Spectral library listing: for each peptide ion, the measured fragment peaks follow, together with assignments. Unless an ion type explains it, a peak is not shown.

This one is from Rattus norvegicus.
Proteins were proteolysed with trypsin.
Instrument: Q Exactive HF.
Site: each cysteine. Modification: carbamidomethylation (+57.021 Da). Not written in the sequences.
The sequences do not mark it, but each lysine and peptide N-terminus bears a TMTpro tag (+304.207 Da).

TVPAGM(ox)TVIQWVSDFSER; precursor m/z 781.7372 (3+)
MZ=1365.680 int=9 ion=y11+,
MZ=1266.613 int=76 ion=y10+,
MZ=1190.679 int=8 ion=b9+,
MZ=1153.529 int=58 ion=y9+,
MZ=1136.503 int=24 ion=y9-NH3+,
MZ=1135.520 int=15 ion=y9-H2O+,
MZ=1077.596 int=16 ion=b8+,
MZ=1059.584 int=23 ion=b8-H2O+,
MZ=1025.469 int=84 ion=y8+,
MZ=978.525 int=32 ion=b7+,
MZ=960.515 int=52 ion=b7-H2O+,
MZ=914.529 int=10 ion=b7-CH4SO+,
MZ=877.477 int=38 ion=b6+,
MZ=839.390 int=57 ion=y7+,
MZ=740.322 int=54 ion=y6+,
MZ=730.443 int=93 ion=b5+,
MZ=673.421 int=55 ion=b4+,
MZ=653.289 int=13 ion=y5+,
MZ=602.384 int=8 ion=b3+,
MZ=538.263 int=44 ion=y4+,
MZ=505.331 int=100 ion=b2+,
MZ=406.262 int=18 ion=b1+,
MZ=391.193 int=8 ion=y3+,
MZ=373.157 int=11 ion=int. PAGM(ox),
MZ=305.215 int=14 ion=intact tag,
MZ=242.150 int=9 ion=int. IQ,
MZ=226.119 int=8 ion=int. PAG,
MZ=175.119 int=21 ion=y1+,
MZ=159.092 int=17 ion=Imm-W,
MZ=120.081 int=21 ion=Imm-F
Confidence: confident

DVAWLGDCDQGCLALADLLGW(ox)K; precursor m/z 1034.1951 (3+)
MZ=1865.847 int=8 ion=b14+,
MZ=1794.806 int=5 ion=b13+,
MZ=1681.724 int=11 ion=b12+,
MZ=1521.697 int=48 ion=b11+,
MZ=1503.686 int=7 ion=b11-H2O+,
MZ=1464.676 int=19 ion=b10+,
MZ=1336.616 int=23 ion=b9+,
MZ=1306.772 int=6 ion=y9+,
MZ=1235.733 int=9 ion=y8+,
MZ=1221.589 int=16 ion=b8+,
MZ=1122.648 int=16 ion=y7+,
MZ=1061.559 int=29 ion=b7+,
MZ=1051.612 int=15 ion=y6+,
MZ=946.532 int=16 ion=b6+,
MZ=936.585 int=8 ion=y5+,
MZ=889.510 int=82 ion=b5+,
MZ=823.500 int=24 ion=y4+,
MZ=776.426 int=72 ion=b4+,
MZ=748.433 int=10 ion=a4+,
MZ=710.416 int=60 ion=y3+,
MZ=692.406 int=14 ion=y3-H2O+,
MZ=653.395 int=6 ion=y2+,
MZ=635.384 int=100 ion=y2-H2O+,
MZ=590.347 int=47 ion=b3+,
MZ=519.310 int=14 ion=b2+,
MZ=451.320 int=30 ion=y1+,
MZ=420.242 int=10 ion=b1+,
MZ=305.215 int=6 ion=intact tag,
MZ=300.156 int=8 ion=int. LAD
Confidence: fairly confident